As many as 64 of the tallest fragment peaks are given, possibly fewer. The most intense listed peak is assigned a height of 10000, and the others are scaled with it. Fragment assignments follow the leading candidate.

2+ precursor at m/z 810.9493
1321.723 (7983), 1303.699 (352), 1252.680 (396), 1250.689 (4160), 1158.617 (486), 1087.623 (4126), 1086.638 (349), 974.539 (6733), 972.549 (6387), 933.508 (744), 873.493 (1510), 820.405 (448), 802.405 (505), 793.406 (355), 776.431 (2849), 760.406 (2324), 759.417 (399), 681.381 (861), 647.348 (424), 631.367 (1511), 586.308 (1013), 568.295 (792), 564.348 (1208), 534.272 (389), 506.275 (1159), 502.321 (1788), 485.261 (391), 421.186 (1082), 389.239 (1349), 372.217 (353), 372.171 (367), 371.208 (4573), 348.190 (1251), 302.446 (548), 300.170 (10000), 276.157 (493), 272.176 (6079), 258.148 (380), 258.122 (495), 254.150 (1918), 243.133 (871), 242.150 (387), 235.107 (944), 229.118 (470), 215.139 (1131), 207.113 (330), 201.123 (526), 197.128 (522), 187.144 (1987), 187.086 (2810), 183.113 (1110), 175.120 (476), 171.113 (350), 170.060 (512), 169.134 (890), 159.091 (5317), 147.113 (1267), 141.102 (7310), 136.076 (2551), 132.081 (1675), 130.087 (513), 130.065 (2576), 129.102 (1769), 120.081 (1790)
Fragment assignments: 129.10 y1-H2O, 130.09 y1-NH3, 136.08 immonium Y, 147.11 y1, 159.09 immonium W, 187.14 internal-LT-CO, 197.13 internal-LT-H2O, 207.11 internal-AY-CO, 215.14 internal-LT, 235.11 internal-AY, 243.13 internal-IE, 258.12 internal-WA, 258.15 y2-H2O, 272.18 a2, 276.16 y2, 300.17 b2, 348.19 internal-AYL, 371.21 b3, 372.22 y3-NH3, 389.24 y3, 421.19 internal-WAY, 485.26 internal-IEQ[Deamidated]L, 502.32 y4, 506.28 a4, 534.27 b4, 631.37 y5, 647.35 b5, 760.41 y6, 873.49 y7, 974.54 y8, 1087.62 y9, 1250.69 y10, 1303.70 y11-H2O, 1321.72 y11
Shortlist:
1. LWAYLTIEQ[Deamidated]LLEK (prob. 99%)
Mods: deamidation on Q9
Elemental formula: C78H121N15O22
Calculated mass: 1619.8811 Da
Intensity explained: 65%
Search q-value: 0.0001
Taxon: Homo sapiens
Precursor neutral mass: 1619.884 Da
Order not shown by the fragments: L1-W2

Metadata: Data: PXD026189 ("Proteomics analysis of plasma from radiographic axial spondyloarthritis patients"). This one is from Homo sapiens. Experimental condition: material: depleted plasma; time: baseline; treatment: none (pre-treatment); clinical group: axial spondyloarthritis, responder. Digestion enzyme: trypsin. Instrument for these spectra: Q Exactive HF.